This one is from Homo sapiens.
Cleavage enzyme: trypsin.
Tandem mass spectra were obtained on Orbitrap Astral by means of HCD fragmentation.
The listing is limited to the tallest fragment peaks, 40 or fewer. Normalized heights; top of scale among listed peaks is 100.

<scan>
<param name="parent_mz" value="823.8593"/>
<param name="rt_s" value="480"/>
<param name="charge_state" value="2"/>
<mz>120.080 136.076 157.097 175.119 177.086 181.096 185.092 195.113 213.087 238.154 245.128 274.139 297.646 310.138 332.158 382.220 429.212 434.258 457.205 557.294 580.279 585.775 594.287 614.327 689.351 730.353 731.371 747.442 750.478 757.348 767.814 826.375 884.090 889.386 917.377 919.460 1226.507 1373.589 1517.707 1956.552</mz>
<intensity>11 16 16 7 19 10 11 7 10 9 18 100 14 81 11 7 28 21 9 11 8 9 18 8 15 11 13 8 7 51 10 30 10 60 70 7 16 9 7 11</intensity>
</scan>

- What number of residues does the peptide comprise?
  It contains 11 residues.

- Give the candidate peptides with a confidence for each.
  (tmtpro)-EC(cam)YC(cam)PPDFPSA
Estimated probability: 99%

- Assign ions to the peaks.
  177.086 → y2
274.139 → y3
434.258 → b1
594.287 → b2
757.348 → b3
917.377 → b4
1226.507 → b7
1373.589 → b8
889.386 → a4
157.097 → PS-CO internal
185.092 → PS internal
195.113 → PP internal
213.087 → PD internal
245.128 → FP internal
310.138 → PPD internal
332.158 → FPS internal
457.205 → PPDF internal
120.080 → imm(F)
136.076 → imm(Y)

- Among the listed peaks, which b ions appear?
  b1, b2, b3, b4, b7 and b8.

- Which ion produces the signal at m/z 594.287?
  Ion b2 is the peak at m/z 594.287: the first 2 residues (EC), charge 1+.

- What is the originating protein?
  Prolargin (PRELP, P51888), residues 76 to 86.